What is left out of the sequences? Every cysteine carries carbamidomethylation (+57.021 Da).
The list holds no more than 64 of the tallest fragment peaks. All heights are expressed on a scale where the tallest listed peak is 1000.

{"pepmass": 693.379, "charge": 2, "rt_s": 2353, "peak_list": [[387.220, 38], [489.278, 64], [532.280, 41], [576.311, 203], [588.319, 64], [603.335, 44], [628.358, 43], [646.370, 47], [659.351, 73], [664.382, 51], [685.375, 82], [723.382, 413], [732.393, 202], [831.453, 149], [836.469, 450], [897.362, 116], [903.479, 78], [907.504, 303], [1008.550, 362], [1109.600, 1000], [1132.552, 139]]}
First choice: YITTALFSSINR (0.99)
Mods: none | Calculated mass: 1384.7351 Da | Share of listed intensity explained: 73% | Backbone bonds with an ion: 7 of 11 | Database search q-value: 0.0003 | Protein's organism: Arabidopsis thaliana | Observed mass: 1384.743 Da | Stretches of unproven order: Y1-I2, S9-R12
Ion assignments:
mz,ion
489.278,y(4)
532.280,b(5)-H2O
576.311,y(5)
603.335,y(11)-NH3^2+
723.382,y(6)
836.469,y(7)
907.504,y(8)
1008.550,y(9)
1109.600,y(10)

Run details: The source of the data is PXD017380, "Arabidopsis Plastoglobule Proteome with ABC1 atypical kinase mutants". The material is from Arabidopsis thaliana. Sample conditions: strain: Col-0; time: 2.5 weeks growth; medium: soil, 16 hour photoperiod. Enzyme used for proteolysis: trypsin. Instrument | Q Exactive.